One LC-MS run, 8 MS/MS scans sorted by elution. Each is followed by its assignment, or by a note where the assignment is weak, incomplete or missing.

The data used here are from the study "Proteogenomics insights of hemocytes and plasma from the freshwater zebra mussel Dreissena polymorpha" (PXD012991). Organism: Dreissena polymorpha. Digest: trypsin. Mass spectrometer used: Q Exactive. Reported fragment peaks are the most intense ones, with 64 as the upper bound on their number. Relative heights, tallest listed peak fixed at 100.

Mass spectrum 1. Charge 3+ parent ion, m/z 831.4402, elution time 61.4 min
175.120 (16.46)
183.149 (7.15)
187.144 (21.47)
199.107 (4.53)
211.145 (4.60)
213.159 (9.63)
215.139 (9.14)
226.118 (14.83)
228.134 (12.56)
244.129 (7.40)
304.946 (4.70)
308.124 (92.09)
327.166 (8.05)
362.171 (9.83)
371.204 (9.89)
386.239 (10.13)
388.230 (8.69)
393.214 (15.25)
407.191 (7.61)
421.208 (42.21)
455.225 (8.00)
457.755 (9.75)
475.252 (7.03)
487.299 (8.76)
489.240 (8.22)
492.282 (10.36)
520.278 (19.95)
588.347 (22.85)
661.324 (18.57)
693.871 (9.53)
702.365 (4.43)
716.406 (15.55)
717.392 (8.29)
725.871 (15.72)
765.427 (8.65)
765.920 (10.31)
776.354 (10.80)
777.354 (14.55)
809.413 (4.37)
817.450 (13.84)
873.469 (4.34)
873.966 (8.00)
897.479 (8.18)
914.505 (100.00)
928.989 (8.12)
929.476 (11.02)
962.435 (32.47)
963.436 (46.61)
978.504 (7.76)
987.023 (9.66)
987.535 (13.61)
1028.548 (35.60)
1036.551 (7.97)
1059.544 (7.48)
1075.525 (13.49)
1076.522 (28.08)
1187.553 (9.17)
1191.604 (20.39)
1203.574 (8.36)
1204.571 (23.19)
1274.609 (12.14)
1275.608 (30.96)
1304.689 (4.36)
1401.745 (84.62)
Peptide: SGYLVVQTDKPLYNPTQTVNVR
P(correct): 75%
Peak annotations: y8 (914.505), b3 (308.124), y12 (1401.745), b4 (421.208), y9 (1028.548), y5 (588.347), y10 (1191.604), b5 (520.278), y1 (175.120), y6 (716.406), a4 (393.214), y7 (817.450), VQ internal (228.134), a5 (492.282), y3-NH3 (371.204), y8++ (457.755), y17++ (987.023), LV internal (213.159), y4 (487.299), y3 (388.230), y13++ (765.427), y8-NH3 (897.479), y16-NH3++ (928.989), PTQ internal (327.166), y15++ 13C (873.966), y18++ (1036.551), y17-NH3++ (978.504), DK internal (244.129), PL-CO internal (183.149), PL internal (211.145), PT internal (199.107), y11 (1304.689), y15++ (873.469)

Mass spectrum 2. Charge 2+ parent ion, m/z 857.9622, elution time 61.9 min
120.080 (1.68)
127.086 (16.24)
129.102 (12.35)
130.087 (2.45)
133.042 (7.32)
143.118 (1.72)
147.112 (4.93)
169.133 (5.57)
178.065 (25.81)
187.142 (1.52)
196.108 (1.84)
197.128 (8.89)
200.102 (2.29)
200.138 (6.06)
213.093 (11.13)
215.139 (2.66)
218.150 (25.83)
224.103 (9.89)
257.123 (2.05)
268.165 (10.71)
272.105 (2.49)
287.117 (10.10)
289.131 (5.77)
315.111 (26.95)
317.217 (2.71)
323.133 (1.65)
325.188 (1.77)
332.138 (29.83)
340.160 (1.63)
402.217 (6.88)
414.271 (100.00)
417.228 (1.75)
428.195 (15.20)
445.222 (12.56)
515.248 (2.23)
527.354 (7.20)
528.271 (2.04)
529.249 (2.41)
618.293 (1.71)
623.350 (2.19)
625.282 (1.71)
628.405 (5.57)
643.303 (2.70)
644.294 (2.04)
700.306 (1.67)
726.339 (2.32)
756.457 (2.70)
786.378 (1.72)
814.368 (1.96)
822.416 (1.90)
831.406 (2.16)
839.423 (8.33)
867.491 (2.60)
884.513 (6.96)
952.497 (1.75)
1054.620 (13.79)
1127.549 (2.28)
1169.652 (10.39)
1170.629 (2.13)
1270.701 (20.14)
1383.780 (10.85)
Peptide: C[Carbamidomethyl]K[Carbamyl]ITDGLQQTIPVAK
P(correct): 85%
Other possibilities: [Carbamyl]-C[Carbamidomethyl]KITDGLQQTIPVAK [5%]
Cleavages seen: 12 of 14; Source protein: Uncharacterized protein (DPMN_118122, A0A9D4JN80)
Peak annotations (best match): y4 (414.271), b2 (332.138), b2-NH3 (315.111), y2 (218.150), y12 (1270.701), b3-NH3 (428.195), y10 (1054.620), b3 (445.222), y1-H2O (129.102), y13 (1383.780), PVA internal (268.165), y11 (1169.652), PV internal (197.128), a1 (133.042), y5 (527.354), y8 (884.513), y2-H2O (200.138), y6 (628.405), PV-CO internal (169.133), y1 (147.112), y3 (317.217), y7 (756.457), IT internal (215.139), y8-NH3 (867.491), y1-NH3 (130.087), b4-NH3 (529.249), b7 (831.406), QQ internal (257.123), b7-NH3 (814.368), a3 (417.228), b6-H2O (700.306), IT-CO internal (187.142)

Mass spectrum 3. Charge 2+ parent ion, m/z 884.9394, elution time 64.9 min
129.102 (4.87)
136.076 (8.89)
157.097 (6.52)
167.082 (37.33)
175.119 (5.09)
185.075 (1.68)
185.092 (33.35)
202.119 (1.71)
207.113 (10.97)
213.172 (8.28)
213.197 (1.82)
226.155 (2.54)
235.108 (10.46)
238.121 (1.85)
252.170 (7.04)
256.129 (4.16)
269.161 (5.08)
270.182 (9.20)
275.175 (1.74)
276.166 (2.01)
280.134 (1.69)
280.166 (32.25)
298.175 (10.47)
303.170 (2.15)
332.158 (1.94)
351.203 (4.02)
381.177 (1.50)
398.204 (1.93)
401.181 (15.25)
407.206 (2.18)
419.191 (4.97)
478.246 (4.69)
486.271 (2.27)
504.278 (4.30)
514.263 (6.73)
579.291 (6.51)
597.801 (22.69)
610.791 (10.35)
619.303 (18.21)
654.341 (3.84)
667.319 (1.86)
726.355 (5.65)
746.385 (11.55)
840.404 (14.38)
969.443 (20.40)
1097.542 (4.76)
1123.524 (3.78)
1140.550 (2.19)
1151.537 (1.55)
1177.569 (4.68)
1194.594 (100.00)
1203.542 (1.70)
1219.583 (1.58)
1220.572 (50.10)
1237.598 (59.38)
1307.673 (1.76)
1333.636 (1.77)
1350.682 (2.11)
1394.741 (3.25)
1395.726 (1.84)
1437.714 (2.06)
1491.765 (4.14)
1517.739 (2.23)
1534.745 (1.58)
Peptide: YAPSIPK[Carbamyl]ENFTAMTR
P(correct): 90%
Cleavages seen: 13 of 14
Peak annotations: y10 (1237.598), y10-NH3 (1220.572), PS-H2O internal (167.082), PS internal (185.092), PSI-H2O internal (280.166), y8 (969.443), y10++ (619.303), b4-H2O (401.181), y7 (840.404), a2 (207.113), PSI internal (298.175), b2 (235.108), y10-NH3++ (610.791), imm Y (136.076), b5-H2O (514.263), PS-CO internal (157.097), y5 (579.291), y6 (726.355), y1 (175.119), PK[Carbamyl] internal (269.161), b4 (419.191), y4 (478.246), APS internal (256.129), y9-NH3 (1123.524), y13-NH3 (1517.739), y9 (1140.550), y3 (407.206), y11 (1350.682), y12 (1437.714), y2 (276.166), b3 (332.158), PK[Carbamyl]E internal (398.204), APS-H2O internal (238.121), y10-H2O (1219.583)

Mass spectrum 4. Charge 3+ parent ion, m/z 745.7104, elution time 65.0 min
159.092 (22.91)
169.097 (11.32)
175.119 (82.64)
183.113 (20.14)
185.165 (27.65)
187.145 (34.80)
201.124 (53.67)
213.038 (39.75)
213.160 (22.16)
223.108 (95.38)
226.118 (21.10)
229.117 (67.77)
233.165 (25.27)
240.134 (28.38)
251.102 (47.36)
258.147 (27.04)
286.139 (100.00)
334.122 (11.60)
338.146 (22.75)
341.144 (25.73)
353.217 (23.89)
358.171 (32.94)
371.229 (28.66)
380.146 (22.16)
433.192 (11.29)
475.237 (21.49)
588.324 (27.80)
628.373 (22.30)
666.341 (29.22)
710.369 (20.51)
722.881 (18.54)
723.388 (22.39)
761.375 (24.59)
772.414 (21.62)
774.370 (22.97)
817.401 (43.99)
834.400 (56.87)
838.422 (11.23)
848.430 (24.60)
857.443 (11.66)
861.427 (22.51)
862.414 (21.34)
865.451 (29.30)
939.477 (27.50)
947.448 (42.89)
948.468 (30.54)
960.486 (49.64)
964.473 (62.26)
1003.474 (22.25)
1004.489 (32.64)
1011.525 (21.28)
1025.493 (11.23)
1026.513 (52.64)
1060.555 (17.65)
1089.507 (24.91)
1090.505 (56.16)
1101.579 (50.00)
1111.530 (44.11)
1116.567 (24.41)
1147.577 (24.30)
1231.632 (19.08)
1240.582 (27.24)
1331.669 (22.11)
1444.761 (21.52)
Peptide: EAHMILWNHPGVDVTGMVAR with an M+2 precursor
P(correct): 30%
Peak annotations: y1 (175.119), y11 (1101.579), y17-H2O++ (939.477), y8 (848.430), y14-NH3++ (761.375), imm W (159.092), b3 (338.146)

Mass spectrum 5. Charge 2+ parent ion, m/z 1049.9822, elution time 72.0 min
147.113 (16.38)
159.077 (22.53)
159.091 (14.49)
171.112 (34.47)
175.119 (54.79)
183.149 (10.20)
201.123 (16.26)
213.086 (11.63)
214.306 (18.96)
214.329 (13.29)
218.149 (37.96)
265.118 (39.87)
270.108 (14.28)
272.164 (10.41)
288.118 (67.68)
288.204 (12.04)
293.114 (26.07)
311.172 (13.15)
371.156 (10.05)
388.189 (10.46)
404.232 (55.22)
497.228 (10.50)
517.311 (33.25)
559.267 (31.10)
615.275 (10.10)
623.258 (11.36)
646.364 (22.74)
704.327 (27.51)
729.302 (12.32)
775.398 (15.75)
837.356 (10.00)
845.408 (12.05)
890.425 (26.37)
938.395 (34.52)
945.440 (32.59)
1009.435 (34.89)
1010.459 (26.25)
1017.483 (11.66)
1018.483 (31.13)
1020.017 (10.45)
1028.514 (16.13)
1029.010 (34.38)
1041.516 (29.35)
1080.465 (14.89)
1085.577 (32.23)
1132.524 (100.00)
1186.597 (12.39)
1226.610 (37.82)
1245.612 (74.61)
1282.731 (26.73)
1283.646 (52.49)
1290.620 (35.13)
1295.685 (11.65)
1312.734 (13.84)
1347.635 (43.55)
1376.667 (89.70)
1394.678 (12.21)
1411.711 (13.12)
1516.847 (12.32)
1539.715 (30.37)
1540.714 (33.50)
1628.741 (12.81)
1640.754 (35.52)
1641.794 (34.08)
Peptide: EYIGC[Carbamidomethyl]QGPLAATVDDM[Oxidation]WR with an M+1 precursor
P(correct): 80%
Other possibilities: EYIGC[Carbamidomethyl]QGPLAATVDDMW[Oxidation]R with an M+1 precursor [5%]
Source protein: protein-tyrosine-phosphatase (DPMN_013076, A0A9D4N782)
Peak annotations (best match): y1 (175.119), y12-CH4SO (1283.646), y12 (1347.635), a2 (265.118), y11-CH4SO (1226.610), y11 (1290.620), y8 (1009.435), y7 (938.395), y8-CH4SO (945.440), b9 (1018.483), b2 (293.114), y9 (1080.465), imm W (159.091), y15-CH4SO (1628.741), b5 (623.258), b3-H2O (388.189), y6 (837.356)

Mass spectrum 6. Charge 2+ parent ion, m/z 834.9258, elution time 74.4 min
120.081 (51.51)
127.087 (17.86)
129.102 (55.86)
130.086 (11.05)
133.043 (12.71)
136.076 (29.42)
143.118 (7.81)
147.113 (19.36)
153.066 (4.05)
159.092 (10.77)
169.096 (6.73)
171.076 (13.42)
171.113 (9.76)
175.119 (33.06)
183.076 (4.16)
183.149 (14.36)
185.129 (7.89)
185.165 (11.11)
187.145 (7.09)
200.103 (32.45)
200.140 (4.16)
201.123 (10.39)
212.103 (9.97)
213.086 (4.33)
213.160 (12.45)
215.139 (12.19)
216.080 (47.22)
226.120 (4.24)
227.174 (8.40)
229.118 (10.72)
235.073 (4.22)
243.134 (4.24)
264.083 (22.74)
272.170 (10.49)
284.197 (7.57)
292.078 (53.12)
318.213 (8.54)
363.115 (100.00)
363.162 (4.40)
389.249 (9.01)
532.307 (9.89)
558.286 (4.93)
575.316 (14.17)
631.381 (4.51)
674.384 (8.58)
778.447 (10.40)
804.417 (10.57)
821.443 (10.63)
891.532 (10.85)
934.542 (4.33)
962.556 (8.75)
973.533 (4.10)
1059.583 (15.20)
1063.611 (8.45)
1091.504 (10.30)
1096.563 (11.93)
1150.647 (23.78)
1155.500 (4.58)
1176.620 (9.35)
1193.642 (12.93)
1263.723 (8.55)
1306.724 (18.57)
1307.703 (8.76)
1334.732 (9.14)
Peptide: C[Carbamidomethyl]MALSTALFVGEAK[Carbamyl]K
P(correct): 85%
Cleavages seen: 10 of 14; Source protein: methylmalonate-semialdehyde dehydrogenase (CoA acylating) (DPMN_094828, A0A9D4L5R8)
Peak annotations: b3 (363.115), y1-H2O (129.102), b2 (292.078), imm F (120.081), a2 (264.083), y1 (147.113), y12 (1306.724), y5 (575.316), y11 (1193.642), a1 (133.043), y1-NH3 (130.086), y7 (821.443), y7-NH3 (804.417), LS internal (201.123), y11-NH3 (1176.620), y3 (389.249), y6 (674.384), y2 (318.213), AL internal (185.129), y5-NH3 (558.286), y8 (934.542)

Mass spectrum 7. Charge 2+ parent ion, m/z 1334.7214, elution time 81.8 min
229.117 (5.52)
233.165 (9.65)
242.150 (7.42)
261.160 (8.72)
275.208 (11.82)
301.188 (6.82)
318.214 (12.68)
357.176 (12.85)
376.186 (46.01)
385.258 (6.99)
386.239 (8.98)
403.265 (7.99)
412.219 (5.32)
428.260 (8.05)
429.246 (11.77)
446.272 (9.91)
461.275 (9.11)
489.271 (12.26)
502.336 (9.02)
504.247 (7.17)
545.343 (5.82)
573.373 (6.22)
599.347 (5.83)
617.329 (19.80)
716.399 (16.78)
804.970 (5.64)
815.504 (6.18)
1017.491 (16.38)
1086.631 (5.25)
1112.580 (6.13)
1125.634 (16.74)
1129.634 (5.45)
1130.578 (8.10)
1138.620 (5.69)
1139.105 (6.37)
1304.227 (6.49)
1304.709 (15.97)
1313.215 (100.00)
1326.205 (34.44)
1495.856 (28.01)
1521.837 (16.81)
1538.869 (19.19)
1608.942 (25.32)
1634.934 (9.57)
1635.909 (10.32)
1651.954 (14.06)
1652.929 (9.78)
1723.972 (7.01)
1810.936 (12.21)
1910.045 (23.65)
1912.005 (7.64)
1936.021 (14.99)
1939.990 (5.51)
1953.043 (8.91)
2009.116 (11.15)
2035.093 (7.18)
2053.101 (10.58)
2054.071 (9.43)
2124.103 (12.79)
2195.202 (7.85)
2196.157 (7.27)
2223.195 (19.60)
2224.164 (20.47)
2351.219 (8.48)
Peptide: FLDLQVGEDLPQAIRDELAVQK[Carbamyl]K
P(correct): 90%
Cleavages seen: 13 of 22; Source protein: phosphoenolpyruvate carboxykinase (GTP) (DPMN_174514, A0A9D4E6I1)
Peak annotations: b3 (376.186), precursor-NH3++ (1326.205), b5 (617.329), y13 (1538.869), y13-NH3 (1521.837), b6 (716.399), b9 (1017.491), y17-NH3 (1936.021), y14 (1651.954), DLQ internal (357.176), b19 (2124.103), y2 (318.214), b4 (489.271), b16 (1810.936), y3-NH3 (429.246), y3 (446.272), a2 (233.165), y14-NH3 (1634.934), a4 (461.275), y17 (1953.043), b2 (261.160), b21 (2351.219), b10 (1130.578), y3-H2O (428.260), LQ internal (242.150), y18-NH3 (2035.093), y2-NH3 (301.188), y5-NH3 (599.347), y4 (545.343), y20-NH3++ (1138.620), LD internal (229.117), b17 (1939.990), y9 (1129.634)

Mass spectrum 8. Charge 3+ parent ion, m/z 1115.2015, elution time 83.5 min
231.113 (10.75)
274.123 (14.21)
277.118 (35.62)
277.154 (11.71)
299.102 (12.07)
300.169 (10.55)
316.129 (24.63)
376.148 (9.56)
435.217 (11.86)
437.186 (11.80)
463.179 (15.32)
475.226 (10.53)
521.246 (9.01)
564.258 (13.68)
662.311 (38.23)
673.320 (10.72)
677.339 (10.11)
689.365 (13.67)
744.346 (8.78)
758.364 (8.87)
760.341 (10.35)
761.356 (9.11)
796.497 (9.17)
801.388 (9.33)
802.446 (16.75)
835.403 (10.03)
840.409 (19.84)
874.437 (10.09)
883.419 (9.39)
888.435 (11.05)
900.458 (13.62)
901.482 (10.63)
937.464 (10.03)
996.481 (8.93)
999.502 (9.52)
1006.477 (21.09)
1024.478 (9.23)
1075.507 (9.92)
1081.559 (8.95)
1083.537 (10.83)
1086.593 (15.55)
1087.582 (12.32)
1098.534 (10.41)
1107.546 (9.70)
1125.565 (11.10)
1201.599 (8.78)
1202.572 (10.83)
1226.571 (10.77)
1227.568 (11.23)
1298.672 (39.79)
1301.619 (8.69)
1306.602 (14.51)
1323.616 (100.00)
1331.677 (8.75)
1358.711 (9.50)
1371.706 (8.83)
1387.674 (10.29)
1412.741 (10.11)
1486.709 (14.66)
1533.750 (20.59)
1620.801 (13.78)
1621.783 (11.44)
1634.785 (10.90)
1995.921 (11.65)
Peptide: K[Carbamyl]WVDTQVVFAMPYDSPIPGYGNNTVNTMR
P(correct): 40%
Peak annotations: y12 (1323.616), y12++ (662.311), y9 (1006.477), y14 (1533.750), PYDS internal (463.179), y12-NH3 (1306.602), y15 (1620.801), b7 (900.458), y18 (1995.921), y11 13C (1227.568), y11 (1226.571), b5 (673.320), y8++ (475.226), y7 (835.403), PYD internal (376.148), b7-NH3 (883.419), b6 (801.388), y4 (521.246), y14-H2O++ (758.364)